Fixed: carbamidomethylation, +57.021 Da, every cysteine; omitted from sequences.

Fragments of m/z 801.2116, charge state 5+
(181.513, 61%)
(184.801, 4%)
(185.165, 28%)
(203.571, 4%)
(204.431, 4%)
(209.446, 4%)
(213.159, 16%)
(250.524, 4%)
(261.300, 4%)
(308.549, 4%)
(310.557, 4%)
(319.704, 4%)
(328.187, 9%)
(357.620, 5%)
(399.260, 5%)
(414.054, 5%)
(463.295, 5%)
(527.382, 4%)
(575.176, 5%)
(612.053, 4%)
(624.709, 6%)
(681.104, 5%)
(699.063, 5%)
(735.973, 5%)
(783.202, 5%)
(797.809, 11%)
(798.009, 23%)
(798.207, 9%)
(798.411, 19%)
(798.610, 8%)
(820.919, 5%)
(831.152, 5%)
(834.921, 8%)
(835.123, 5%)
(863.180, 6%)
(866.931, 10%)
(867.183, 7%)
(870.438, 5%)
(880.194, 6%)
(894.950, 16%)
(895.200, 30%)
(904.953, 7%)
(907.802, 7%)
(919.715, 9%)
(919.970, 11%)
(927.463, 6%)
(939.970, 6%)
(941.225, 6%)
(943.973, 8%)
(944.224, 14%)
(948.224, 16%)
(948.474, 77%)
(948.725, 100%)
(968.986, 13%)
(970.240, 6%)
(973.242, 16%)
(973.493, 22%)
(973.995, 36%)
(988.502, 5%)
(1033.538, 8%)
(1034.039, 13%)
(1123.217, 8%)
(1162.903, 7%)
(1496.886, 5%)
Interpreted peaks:
319.704: y6 2+
968.986: y17 2+
213.159: b2 +IV
328.187: b3 +D
1033.538: b19 2+
939.970: b17-NH3 2+
185.165: a2
797.809: precursor-NH3 5+
798.009: precursor-NH3 5+ 13C
798.207: precursor-NH3 5+ 13C2
798.411: precursor-NH3 5+ 13C3
1034.039: b19 2+ 13C
Matches:
* IVDVLEMRPNDAADRVTAVPTQFHFHSTSEHLLAGK	60%
* another sequence or form	40%
Observed mass: 4001.022 Da

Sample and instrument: Sample from Chlamydomonas reinhardtii. Sample conditions: strain: CC-4422 (dhc1b-3, mt+); genotype: dhc1b-3 temperature-sensitive dynein-2 heavy chain mutant; material: cilia; treatment: 34 °C for 10 hours, in situ DSSO cross-linking; medium: Tris-acetate-phosphate (TAP); extract: DSSO cross-linked peptides, size exclusion chromatography fraction; fraction: SEC A4. Cleavage enzyme: trypsin. Instrument of acquisition: Orbitrap Eclipse.